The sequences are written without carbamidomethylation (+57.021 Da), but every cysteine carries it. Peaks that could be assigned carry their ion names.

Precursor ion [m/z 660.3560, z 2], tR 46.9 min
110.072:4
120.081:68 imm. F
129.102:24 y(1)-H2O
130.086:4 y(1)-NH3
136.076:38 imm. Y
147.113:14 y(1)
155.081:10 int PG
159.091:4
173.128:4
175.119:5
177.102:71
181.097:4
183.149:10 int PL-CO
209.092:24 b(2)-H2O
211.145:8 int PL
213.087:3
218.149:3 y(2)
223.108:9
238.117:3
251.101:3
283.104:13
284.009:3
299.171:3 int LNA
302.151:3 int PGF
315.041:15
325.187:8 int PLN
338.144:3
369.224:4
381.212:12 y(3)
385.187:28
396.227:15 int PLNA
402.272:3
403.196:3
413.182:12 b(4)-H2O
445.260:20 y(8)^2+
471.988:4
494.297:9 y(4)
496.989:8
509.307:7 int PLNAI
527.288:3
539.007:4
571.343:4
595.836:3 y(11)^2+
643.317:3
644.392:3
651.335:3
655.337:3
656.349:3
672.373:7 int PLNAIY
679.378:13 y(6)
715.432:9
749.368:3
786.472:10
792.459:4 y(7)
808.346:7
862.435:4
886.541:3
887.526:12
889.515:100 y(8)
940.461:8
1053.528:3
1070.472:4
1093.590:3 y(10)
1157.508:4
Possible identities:
- EPGFPLNAIYAK (confident)
Modifications: none; Formula: C63H94N14O17; Calculated mass: 1318.6921 Da; Precursor error: +4.0 ppm; Explained intensity: 60%; Backbone bonds with an ion: 9 of 11; Species: Homo sapiens

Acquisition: Biological source: Homo sapiens. Acquired with HCD fragmentation.